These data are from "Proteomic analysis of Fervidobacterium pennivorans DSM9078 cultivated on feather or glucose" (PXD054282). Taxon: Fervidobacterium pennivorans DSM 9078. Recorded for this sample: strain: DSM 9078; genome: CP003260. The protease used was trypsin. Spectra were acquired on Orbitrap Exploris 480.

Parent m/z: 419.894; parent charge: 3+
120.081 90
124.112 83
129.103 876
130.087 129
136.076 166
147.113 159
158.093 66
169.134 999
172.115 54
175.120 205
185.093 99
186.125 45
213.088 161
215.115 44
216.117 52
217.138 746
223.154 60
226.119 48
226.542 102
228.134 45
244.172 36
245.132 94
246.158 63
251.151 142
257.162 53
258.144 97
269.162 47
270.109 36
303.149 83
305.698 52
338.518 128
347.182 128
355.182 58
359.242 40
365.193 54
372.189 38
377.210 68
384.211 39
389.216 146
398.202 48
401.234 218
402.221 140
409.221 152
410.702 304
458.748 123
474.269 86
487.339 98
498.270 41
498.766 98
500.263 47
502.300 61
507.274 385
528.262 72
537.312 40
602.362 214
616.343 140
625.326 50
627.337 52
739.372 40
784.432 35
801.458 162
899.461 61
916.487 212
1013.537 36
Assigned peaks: y1-H2O+ = 129.103; y1-NH3+ = 130.087; y1+ = 147.113; a2+ = 217.138; b2+ = 245.132; y2-H2O+ = 257.162; y2-NH3+ = 258.144; int PDG = 270.109; y9+++ = 338.518; y3-NH3+ = 372.189; y3+ = 389.216; int PDGK = 398.202; y7++ = 401.234; y8++ = 458.748; y9-H2O++ = 498.270; y9-NH3++ = 498.766; y4+ = 502.300; y9++ = 507.274; y5+ = 616.343; y7-NH3+ = 784.432; y7+ = 801.458; y8-NH3+ = 899.461; y8+ = 916.487; y9+ = 1013.537
Peptide call: IMPDGKNINQK
Probability: 99%
Calculated monoisotopic mass: 1256.6547 Da
Intensity explained: 48%
Bond coverage: 7 of 10
Source protein: Beta-glucosidase (Ferpe_0040, H9U9K9)
Residues: 86-96
Organism: Fervidobacterium pennivorans
Measured neutral mass: 1256.660 Da
Stretches of unproven order: I1-M2, G5-K6, N9-Q10